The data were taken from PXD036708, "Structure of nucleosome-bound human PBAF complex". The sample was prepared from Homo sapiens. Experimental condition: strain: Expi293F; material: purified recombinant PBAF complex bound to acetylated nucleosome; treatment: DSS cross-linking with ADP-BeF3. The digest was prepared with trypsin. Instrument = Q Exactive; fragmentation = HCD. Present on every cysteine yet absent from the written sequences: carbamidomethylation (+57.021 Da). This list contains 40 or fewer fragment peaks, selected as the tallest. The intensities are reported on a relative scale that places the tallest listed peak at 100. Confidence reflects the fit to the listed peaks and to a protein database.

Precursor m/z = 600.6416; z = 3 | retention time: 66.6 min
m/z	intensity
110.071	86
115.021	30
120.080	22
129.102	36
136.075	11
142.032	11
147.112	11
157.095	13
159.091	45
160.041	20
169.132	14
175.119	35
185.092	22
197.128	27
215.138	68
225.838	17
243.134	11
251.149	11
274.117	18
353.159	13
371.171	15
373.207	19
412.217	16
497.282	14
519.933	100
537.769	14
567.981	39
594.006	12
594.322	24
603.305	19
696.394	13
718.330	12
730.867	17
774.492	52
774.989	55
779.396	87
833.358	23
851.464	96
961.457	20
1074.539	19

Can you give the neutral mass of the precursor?
The m/z less the proton mass (1.00728), all multiplied by 3, is 1798.903 Da.

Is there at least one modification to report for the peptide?
None.

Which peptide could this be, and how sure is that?
ELPSWIIKDDAEVER - 99%

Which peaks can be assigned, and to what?
159.091 imm W; 175.119 y1; 215.138 a2; 243.134 b2; 353.159 internal PSW-H2O; 371.171 internal PSW; 519.933 y13^3; 537.769 y9^2; 594.322 y10^2; 603.305 y5; 718.330 y6; 730.867 y12^2; 779.396 y13^2; 833.358 y7; 961.457 y8; 1074.539 y9